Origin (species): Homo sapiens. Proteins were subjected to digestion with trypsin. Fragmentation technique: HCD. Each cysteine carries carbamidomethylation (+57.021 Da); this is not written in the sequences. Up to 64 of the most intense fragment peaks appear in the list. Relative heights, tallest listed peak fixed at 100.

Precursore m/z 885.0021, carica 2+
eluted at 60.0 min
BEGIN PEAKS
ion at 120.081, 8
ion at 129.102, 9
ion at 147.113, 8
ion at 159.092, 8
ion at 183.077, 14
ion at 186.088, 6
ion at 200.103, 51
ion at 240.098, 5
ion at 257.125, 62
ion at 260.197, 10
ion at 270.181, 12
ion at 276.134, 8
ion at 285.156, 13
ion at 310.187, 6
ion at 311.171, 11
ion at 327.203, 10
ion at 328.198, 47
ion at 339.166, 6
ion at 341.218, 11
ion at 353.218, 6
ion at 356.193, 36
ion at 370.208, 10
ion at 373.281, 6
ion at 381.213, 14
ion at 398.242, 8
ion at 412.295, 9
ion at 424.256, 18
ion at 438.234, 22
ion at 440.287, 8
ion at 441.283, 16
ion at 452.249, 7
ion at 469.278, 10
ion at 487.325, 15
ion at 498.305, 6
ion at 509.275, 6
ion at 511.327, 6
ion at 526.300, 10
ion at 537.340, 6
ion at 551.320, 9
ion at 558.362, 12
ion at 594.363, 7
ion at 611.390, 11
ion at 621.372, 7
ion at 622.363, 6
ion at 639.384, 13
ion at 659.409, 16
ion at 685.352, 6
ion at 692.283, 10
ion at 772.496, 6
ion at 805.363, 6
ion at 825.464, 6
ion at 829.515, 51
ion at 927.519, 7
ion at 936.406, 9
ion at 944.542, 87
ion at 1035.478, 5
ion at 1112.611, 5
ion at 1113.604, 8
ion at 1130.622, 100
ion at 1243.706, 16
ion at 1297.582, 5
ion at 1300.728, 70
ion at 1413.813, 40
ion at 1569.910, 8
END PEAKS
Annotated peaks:
147.113,y(1)
260.197,y(2)
373.281,y(3)
487.325,y(4)
558.362,y(5)
659.409,y(6)
772.496,y(7)
829.515,y(8)
944.542,y(9)
1130.622,y(10)
1243.706,y(11)
1300.728,y(12)
1413.813,y(13)
1569.910,y(15)
200.103,b(2)
257.125,b(3)
356.193,b(4)
469.278,b(5)
526.300,b(6)
639.384,b(7)
825.464,b(8)
129.102,y(1)-H2O
927.519,y(9)-NH3
1112.611,y(10)-H2O
1113.604,y(10)-NH3
183.077,b(2)-NH3
240.098,b(3)-NH3
339.166,b(4)-NH3
452.249,b(5)-NH3
509.275,b(6)-NH3
621.372,b(7)-H2O
328.198,a(4)
441.283,a(5)
498.305,a(6)
611.390,a(7)
186.088,internal QG
270.181,internal GVL
285.156,internal QGV
327.203,internal GVLG
341.218,internal NLL
398.242,internal QGVL
159.092,Imm-W
Sequence: AQGVLGLWN[Deamidated]GLTANLLK (firm)
Formula: C81H133N21O23; Error: +0.7 ppm; Matched intensity: 81%; Bond coverage: 15 of 16; From protein: Solute carrier family 25 member 43 (SLC25A43, Q8WUT9); Protein positions: 259-275; Stretches of unproven order: A1-Q2